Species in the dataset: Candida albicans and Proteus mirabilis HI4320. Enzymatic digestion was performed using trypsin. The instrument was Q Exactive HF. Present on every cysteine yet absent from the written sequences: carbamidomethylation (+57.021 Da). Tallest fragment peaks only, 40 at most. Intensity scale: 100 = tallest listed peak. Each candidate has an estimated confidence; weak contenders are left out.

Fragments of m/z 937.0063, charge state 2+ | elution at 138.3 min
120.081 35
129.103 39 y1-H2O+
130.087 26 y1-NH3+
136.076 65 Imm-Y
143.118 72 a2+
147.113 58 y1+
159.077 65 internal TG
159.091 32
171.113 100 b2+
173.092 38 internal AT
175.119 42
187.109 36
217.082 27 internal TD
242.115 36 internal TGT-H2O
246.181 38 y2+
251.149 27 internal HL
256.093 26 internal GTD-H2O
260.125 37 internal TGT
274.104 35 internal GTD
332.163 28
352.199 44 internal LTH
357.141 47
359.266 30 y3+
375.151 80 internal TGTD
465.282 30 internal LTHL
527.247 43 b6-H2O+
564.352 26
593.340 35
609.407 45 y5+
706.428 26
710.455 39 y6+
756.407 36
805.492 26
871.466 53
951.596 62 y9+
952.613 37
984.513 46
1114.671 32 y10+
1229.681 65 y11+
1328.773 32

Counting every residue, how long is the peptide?
18 residues.

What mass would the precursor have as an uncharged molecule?
It comes to 1871.998 Da, via (m/z − 1.00728) × 2.

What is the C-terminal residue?
Lysine, K.

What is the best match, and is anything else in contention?
VATGTDVDYGALTHLLVK (firm, 99%)

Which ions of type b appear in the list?
b2.

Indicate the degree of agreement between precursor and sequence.
A theoretical m/z of 937.0069 puts the error at -0.7 ppm.

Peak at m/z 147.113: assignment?
m/z 147.113 is y1+: the last residue (K), charge 1+.